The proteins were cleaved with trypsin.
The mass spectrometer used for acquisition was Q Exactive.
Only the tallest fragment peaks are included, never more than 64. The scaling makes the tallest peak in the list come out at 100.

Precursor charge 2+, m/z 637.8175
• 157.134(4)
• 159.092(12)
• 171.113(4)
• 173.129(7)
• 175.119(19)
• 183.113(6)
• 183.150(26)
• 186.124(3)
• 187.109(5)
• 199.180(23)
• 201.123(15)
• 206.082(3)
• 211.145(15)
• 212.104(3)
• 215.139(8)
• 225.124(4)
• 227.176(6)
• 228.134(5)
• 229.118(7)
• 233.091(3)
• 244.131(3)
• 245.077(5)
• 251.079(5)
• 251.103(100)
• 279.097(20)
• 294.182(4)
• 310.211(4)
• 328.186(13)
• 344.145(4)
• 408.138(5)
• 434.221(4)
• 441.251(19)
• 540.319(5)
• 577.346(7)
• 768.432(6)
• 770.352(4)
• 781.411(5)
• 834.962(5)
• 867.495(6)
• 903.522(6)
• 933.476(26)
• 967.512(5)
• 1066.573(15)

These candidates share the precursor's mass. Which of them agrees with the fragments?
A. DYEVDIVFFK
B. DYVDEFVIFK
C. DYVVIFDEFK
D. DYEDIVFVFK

DYEVDIVFFK, listed as A. Matched b and y ion counts: 7 for A, 2 for B, 2 for C and 5 for D.

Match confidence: 0.99
Fragment matches: y2 = 294.182, y3 = 441.251, y4 = 540.319, y6 = 768.432, y7 = 867.495, b2 = 279.097, b3 = 408.138, a2 = 251.103, int VDI = 328.186, int EVD = 344.145